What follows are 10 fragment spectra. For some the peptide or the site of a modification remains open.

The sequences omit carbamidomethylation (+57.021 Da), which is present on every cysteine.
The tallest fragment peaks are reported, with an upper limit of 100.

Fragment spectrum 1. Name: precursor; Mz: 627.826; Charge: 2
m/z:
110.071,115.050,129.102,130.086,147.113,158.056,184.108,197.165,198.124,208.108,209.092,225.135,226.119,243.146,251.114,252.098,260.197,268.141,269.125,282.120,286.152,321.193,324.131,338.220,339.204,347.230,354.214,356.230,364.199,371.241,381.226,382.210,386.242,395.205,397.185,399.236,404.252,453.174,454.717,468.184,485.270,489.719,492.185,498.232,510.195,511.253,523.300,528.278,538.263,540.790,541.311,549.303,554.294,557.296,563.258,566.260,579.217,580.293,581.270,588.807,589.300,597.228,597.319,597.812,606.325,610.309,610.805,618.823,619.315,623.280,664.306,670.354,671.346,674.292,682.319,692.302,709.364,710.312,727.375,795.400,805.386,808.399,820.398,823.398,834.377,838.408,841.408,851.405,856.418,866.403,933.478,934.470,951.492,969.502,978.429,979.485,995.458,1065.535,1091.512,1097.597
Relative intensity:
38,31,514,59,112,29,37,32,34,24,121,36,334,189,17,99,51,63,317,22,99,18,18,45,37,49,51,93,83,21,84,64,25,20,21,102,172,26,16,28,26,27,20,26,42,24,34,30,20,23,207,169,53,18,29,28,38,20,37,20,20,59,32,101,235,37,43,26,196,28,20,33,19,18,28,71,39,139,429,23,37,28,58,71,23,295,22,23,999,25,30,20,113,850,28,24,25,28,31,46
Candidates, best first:
1. (+42.01)-N(+0.98)KIEGEHGSLK | good
Mods: acetylation on the N-terminus and deamidation on N1
Measured neutral mass: 1253.637 Da
Peak assignments: 147.113 = y1, 260.197 = y2, 347.230 = y3, 404.252 = y4, 541.311 = y5, 670.354 = y6, 727.375 = y7, 856.418 = y8, 969.502 = y9, 1097.597 = y10, 549.303 = y10^2+, 498.232 = b9^2+, 129.102 = y1-H2O, 130.086 = y1-NH3, 386.242 = y4-H2O, 523.300 = y5-H2O, 709.364 = y7-H2O, 838.408 = y8-H2O, 951.492 = y9-H2O, 540.790 = y10-NH3^2+, 978.429 = b9-NH3, 1091.512 = b10-NH3, 618.823 = parent-H2O^2+, 619.315 = parent-NH3^2+, 282.120 = int(HGS), 324.131 = int(GEH), 395.205 = int(HGSL), 453.174 = int(EGEH), 110.071 = H immonium, 671.346 = y6 isotope

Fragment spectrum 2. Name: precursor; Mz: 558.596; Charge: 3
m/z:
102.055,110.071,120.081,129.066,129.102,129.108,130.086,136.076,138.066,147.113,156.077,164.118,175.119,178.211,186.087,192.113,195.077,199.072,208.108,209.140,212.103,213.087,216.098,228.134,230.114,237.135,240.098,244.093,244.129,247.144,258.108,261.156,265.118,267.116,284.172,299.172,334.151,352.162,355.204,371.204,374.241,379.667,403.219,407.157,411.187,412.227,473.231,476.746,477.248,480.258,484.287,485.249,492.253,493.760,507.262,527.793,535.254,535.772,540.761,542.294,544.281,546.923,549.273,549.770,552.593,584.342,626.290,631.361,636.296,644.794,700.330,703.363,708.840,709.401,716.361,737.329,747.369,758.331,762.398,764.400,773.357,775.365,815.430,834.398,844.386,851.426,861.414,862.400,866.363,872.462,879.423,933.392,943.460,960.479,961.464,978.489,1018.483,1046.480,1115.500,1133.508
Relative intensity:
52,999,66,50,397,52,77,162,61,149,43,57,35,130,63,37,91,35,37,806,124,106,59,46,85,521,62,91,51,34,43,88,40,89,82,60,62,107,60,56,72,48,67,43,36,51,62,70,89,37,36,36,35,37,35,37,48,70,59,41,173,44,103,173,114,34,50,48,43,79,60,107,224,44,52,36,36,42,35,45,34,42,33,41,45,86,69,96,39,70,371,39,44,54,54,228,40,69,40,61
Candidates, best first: unidentified
Measured neutral mass: 1672.766 Da

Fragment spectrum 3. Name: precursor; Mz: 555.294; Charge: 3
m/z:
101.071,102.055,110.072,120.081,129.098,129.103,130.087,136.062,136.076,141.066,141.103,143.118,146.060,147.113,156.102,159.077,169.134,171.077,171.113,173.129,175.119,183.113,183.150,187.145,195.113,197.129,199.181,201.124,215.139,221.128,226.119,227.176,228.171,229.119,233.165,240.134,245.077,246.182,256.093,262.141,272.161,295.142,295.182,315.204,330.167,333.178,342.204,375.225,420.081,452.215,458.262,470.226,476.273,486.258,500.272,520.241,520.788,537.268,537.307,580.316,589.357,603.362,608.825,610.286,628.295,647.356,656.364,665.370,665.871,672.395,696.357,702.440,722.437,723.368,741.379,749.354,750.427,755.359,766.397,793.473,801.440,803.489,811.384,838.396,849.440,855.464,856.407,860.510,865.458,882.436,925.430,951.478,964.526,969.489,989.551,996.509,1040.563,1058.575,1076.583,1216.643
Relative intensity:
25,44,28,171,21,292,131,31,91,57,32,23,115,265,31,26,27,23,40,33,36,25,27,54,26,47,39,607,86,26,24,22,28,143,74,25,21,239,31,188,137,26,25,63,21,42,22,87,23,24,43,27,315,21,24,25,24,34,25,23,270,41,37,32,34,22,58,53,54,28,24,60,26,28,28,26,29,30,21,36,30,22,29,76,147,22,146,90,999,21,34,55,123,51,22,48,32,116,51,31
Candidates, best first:
1. (+42.01)-DILGM(+15.99)SEGTIITLDK | good
Mods: acetylation on the N-terminus and oxidation on M5
Measured neutral mass: 1662.860 Da
Peak assignments: 147.113 = y1, 262.141 = y2, 375.225 = y3, 476.273 = y4, 589.357 = y5, 295.182 = y5^2+, 702.440 = y6, 803.489 = y7, 860.510 = y8, 989.551 = y9, 1076.583 = y10, 129.103 = y1-H2O, 130.087 = y1-NH3, 458.262 = y4-H2O, 1058.575 = y10-H2O, 1216.643 = y12-CH4SO, 272.161 = int(GTI), 330.167 = int(TLD), 102.055 = E immonium

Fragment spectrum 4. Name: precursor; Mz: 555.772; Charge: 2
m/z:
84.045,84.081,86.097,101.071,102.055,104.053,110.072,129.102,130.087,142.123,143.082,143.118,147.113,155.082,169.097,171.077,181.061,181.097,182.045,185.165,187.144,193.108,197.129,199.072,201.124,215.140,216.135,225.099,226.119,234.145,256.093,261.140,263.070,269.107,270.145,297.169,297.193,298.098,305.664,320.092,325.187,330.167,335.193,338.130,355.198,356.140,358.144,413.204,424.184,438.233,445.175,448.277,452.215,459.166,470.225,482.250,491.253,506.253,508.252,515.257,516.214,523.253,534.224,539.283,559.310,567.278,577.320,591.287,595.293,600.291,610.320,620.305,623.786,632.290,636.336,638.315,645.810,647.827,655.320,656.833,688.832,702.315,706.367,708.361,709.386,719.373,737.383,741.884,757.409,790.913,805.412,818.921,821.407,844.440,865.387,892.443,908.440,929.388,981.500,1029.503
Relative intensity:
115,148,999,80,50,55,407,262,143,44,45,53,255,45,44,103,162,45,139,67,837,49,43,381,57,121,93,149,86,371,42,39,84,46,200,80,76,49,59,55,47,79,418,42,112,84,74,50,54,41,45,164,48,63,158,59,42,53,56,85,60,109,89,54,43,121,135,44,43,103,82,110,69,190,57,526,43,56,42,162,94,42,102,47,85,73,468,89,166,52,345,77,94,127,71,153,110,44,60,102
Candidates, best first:
1. (+42.01)-RSN(+0.98)N(+0.98)FITSK | good
Mods: acetylation on the N-terminus, deamidation on N3 and deamidation on N4
Measured neutral mass: 1109.529 Da
Peak assignments: 147.113 = y1, 234.145 = y2, 335.193 = y3, 448.277 = y4, 413.204 = y7^2+, 129.102 = y1-H2O, 130.087 = y1-NH3, 216.135 = y2-H2O, 84.081 = K-NH3 immonium, 86.097 = L/I immonium

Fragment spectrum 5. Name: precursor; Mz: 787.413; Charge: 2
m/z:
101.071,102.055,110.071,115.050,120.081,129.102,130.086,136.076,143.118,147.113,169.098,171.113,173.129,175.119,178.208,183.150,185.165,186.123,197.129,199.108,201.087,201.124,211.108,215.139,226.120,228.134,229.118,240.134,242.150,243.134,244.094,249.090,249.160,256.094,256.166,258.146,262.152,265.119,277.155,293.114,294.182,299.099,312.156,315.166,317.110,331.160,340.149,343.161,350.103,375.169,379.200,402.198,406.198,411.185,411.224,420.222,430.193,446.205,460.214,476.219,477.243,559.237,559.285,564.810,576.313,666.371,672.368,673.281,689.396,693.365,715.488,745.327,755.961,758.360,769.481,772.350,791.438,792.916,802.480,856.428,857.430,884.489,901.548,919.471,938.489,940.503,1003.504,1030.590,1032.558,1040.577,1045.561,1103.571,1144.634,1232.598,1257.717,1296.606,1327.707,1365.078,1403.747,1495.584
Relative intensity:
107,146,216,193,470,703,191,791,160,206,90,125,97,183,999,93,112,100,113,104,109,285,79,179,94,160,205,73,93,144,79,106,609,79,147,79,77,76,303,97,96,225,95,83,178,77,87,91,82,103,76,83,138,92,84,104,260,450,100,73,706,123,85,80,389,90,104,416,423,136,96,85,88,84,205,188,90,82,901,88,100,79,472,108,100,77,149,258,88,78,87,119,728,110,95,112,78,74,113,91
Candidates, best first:
1. (+42.01)-ASDINEVILVGGSTR as its M+1 isotope | good
Mods: acetylation on the N-terminus
Measured neutral mass: 1572.811 Da (M+1 peak)
Peak assignments: 175.119 = y1, 420.222 = y4, 477.243 = y5, 576.313 = y6, 689.396 = y7, 802.480 = y8, 901.548 = y9, 1030.590 = y10, 1144.634 = y11, 1257.717 = y12, 201.087 = b2, 460.214 = y5-NH3, 559.285 = y6-NH3, 672.368 = y7-NH3, 411.185 = b4-H2O, 343.161 = int(DIN), 430.193 = int(SDIN), 102.055 = E immonium

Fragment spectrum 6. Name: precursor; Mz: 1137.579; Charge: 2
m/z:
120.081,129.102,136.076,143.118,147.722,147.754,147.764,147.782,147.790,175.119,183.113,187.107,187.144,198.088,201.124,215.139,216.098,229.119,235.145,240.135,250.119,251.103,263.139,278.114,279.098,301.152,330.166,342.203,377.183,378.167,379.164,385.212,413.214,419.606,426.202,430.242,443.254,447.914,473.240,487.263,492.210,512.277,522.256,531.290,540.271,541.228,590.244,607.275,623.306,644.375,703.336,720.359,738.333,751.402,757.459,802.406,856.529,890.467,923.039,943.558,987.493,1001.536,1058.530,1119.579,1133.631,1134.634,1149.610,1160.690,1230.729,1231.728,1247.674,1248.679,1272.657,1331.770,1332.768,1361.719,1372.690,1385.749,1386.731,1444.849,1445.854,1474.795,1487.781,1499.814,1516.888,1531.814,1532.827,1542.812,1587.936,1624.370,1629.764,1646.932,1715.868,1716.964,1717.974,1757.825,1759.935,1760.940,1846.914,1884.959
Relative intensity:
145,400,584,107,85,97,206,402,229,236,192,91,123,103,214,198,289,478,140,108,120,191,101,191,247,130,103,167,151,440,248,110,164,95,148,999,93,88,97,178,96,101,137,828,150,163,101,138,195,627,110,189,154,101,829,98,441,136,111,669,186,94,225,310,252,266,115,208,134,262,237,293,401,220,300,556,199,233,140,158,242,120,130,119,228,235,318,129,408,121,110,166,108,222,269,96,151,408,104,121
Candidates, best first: unassigned
Measured neutral mass: 2273.143 Da

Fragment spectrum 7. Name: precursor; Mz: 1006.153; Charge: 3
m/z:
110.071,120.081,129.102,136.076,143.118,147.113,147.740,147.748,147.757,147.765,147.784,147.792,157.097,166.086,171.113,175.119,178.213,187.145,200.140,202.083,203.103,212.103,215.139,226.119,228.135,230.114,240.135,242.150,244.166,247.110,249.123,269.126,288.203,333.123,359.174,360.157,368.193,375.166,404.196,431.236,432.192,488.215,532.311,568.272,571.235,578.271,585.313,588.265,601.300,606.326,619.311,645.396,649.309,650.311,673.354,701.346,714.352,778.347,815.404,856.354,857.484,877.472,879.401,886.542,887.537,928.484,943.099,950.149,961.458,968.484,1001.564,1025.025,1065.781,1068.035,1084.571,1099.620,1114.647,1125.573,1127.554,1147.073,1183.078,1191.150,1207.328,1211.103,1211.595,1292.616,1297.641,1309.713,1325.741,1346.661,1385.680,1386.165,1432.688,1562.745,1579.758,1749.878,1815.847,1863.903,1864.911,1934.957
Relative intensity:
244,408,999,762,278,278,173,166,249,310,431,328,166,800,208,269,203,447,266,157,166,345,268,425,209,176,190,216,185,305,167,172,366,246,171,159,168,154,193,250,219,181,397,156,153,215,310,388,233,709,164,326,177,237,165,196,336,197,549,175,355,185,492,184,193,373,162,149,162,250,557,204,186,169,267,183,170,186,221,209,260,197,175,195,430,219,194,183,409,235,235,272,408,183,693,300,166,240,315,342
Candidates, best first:
1. VM(+15.99)GGAYGASASIANGIFSFASYRDPNFTK as its M+1 isotope | good
Mods: oxidation on M2
Measured neutral mass: 3015.437 Da (M+1 peak)
Peak assignments: 147.113 = y1, 606.326 = y5, 877.472 = y7, 1127.554 = y9, 1432.688 = y12, 1579.758 = y13, 1749.878 = y15, 1863.903 = y16, 1934.957 = y17, 1068.035 = y19^2+, 1147.073 = y21^2+, 1211.103 = y23^2+, 1292.616 = y24^2+, 247.110 = b2, 432.192 = b5, 129.102 = y1-H2O, 1562.745 = y13-NH3, 240.135 = b3-CH4SO, 368.193 = b5-CH4SO, 404.196 = a5, 212.103 = int(ASA-H2O), 230.114 = int(ASA), 333.123 = int(M(+15.99)GGA), 359.174 = int(PNF), 120.081 = F immonium, 136.076 = Y immonium, 1211.595 = y23^2+ isotope, 1864.911 = y16 isotope

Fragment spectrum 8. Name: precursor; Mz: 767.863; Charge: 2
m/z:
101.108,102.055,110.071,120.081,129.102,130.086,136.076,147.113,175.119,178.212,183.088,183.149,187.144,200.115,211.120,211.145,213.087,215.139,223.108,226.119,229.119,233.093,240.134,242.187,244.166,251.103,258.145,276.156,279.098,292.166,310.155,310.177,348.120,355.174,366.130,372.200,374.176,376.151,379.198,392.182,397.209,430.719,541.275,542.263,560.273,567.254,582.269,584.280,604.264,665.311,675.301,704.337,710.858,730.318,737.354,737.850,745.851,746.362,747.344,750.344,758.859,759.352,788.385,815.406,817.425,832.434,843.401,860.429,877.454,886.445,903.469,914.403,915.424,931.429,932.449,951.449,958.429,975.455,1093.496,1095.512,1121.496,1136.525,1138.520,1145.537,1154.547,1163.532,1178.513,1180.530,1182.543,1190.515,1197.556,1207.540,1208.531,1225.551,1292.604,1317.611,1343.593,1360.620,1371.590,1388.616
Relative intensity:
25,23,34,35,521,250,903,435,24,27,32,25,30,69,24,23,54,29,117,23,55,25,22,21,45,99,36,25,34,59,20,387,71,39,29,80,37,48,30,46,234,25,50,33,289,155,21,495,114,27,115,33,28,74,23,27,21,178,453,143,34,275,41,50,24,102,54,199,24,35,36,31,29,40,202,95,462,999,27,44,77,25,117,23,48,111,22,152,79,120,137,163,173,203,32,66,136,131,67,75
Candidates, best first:
1. (+42.01)-RATPDYIDYSYK as its M+1 isotope | firm
Mods: acetylation on the N-terminus
Measured neutral mass: 1533.711 Da (M+1 peak)
Peak assignments: 147.113 = y1, 310.177 = y2, 397.209 = y3, 560.273 = y4, 675.301 = y5, 788.385 = y6, 951.449 = y7, 1163.532 = y9, 582.269 = y9^2+, 129.102 = y1-H2O, 130.086 = y1-NH3, 292.166 = y2-H2O, 379.198 = y3-H2O, 542.263 = y4-H2O, 1317.611 = y11-H2O, 1207.540 = b10-NH3, 604.264 = b10-NH3^2+, 758.859 = parent-NH3^2+, 348.120 = int(DYS-H2O), 366.130 = int(DYS), 376.151 = int(PDY), 392.182 = int(DYI), 101.108 = K immonium, 136.076 = Y immonium, 759.352 = parent-NH3^2+ isotope, 1208.531 = b10-NH3 isotope

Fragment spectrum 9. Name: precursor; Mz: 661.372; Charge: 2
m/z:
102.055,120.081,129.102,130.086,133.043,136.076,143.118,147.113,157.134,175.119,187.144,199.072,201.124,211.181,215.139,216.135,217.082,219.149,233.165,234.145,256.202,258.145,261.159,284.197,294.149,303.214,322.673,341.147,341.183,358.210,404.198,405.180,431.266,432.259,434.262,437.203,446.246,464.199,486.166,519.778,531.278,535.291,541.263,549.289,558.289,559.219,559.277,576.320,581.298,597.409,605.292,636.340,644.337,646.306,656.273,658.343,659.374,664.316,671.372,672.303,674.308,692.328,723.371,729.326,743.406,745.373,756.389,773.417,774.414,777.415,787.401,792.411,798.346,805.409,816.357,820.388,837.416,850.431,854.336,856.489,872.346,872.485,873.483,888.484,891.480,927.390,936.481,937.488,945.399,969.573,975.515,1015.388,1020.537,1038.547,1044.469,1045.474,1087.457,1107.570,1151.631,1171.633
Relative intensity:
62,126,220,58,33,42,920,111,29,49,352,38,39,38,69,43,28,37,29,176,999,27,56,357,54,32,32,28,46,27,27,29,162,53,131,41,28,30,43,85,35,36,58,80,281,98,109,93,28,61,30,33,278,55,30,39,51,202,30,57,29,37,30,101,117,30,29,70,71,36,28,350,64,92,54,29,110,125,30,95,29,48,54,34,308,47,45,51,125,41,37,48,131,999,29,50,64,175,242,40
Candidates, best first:
1. (+42.01)-KIFKLIFY(+79.97)K | fair
2. K(+42.01)IFKLIFY(+79.97)K | speculative
Positional isomers that this scan does not fully resolve.
Measured neutral mass: 1320.729 Da
Peak assignments, taking the likeliest candidate: 147.113 = y1, 891.480 = y6, 446.246 = y6^2+, 1038.547 = y7, 519.778 = y7^2+, 1151.631 = y8, 576.320 = y8^2+, 284.197 = b2, 431.266 = b3, 129.102 = y1-H2O, 130.086 = y1-NH3, 143.118 = a1, 256.202 = a2, 233.165 = int(IF-CO), 261.159 = int(IF), 120.081 = F immonium, 136.076 = Y immonium

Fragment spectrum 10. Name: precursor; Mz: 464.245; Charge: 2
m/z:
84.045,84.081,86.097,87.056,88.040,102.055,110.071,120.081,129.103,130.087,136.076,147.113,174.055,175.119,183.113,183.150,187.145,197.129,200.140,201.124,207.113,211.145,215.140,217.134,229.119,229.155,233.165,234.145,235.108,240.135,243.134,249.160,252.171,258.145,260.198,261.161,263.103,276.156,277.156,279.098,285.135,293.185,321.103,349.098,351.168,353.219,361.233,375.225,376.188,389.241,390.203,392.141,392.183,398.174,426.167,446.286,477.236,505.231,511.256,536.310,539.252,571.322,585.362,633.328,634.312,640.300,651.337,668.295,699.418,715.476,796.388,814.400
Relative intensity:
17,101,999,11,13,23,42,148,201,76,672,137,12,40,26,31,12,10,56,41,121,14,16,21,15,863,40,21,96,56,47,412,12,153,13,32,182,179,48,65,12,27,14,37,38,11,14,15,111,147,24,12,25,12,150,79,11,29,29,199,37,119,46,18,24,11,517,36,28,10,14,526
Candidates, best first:
1. YIN(+0.98)FLEK | good
2. IYN(+0.98)FLEK | speculative
The order of two neighbouring residues is in doubt.
Mods: deamidation on N3
Measured neutral mass: 926.475 Da
Peak assignments, taking the likeliest candidate: 147.113 = y1, 276.156 = y2, 389.241 = y3, 536.310 = y4, 651.337 = y5, 277.156 = b2, 392.183 = b3, 539.252 = b4, 129.103 = y1-H2O, 130.087 = y1-NH3, 258.145 = y2-H2O, 633.328 = y5-H2O, 249.160 = a2, 511.256 = a4, 201.124 = int(IN(+0.98)-CO), 215.140 = int(LE-CO), 229.119 = int(IN(+0.98)), 233.165 = int(FL-CO), 235.108 = int(N(+0.98)F-CO), 243.134 = int(LE), 261.161 = int(FL), 263.103 = int(N(+0.98)F), 376.188 = int(IN(+0.98)F), 390.203 = int(FLE), 505.231 = int(N(+0.98)FLE), 84.045 = E-H2O immonium, 84.081 = K-NH3 immonium, 86.097 = L/I immonium, 102.055 = E immonium, 120.081 = F immonium, 136.076 = Y immonium

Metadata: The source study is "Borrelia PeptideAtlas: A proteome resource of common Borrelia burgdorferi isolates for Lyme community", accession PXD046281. The sample material stems from Borreliella burgdorferi.